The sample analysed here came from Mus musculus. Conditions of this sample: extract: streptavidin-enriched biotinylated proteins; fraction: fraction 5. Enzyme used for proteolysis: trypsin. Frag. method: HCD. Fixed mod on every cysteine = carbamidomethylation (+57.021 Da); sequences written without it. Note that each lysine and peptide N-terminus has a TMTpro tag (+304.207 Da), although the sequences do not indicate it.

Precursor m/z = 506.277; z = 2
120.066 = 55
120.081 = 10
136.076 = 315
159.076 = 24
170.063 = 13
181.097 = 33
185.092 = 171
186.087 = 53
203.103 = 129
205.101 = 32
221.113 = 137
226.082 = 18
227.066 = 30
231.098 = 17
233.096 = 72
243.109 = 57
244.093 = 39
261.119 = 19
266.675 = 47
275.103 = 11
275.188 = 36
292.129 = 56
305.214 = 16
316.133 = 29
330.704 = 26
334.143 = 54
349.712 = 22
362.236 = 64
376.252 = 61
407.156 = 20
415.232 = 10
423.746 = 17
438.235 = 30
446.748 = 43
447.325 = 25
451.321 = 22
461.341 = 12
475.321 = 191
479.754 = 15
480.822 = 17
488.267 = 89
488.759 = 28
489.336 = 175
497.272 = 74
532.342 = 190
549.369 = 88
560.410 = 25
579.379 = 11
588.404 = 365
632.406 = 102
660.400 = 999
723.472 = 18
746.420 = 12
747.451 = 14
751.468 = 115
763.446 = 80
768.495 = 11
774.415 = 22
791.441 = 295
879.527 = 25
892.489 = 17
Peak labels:
  120.07 y1
  221.11 y2
  362.24 b1
  475.32 b2
  532.34 b3
  660.40 b4
  791.44 b5
  892.49 b6
  203.10 y2-H2O
  334.14 y3-H2O
  774.42 b5-NH3
  447.33 a2
  632.41 a4
  763.45 a5
  497.27 parent-H2O^2+
  186.09 int GQ
  205.10 int MT-CO
  233.10 int MT
  305.21 whole tag
Ranking: {"GLGQMTT": "firm, 99%"}
Elemental formula: C36[13C]7H75N9[15N]2O14S; Intensity explained: 54%; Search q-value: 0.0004; Observed mass: 1010.539 Da; Specificity: one end was not made by the enzyme; Order taken from the database: none